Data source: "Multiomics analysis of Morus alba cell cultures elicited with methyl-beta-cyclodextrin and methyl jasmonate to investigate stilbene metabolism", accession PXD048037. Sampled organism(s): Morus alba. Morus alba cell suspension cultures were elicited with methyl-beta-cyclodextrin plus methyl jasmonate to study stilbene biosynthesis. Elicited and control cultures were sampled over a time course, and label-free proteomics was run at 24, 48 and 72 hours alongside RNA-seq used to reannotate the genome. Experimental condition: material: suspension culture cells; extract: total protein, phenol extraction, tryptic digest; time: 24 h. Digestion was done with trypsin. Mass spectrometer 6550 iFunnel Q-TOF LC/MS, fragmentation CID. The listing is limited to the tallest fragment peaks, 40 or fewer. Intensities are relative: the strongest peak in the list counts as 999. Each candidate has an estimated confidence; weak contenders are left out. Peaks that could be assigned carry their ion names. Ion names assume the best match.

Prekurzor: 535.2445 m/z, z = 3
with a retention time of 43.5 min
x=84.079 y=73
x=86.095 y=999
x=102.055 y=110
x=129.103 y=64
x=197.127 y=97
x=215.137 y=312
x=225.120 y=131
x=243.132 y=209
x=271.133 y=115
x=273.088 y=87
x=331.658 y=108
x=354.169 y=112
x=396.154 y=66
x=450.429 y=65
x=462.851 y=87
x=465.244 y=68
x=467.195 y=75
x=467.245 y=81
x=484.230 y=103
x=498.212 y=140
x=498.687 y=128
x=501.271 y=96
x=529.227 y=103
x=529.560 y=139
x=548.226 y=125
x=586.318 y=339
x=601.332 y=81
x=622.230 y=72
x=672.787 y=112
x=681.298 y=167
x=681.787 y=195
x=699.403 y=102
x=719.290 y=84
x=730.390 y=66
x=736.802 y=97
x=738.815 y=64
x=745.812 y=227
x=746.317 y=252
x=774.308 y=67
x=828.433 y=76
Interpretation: none found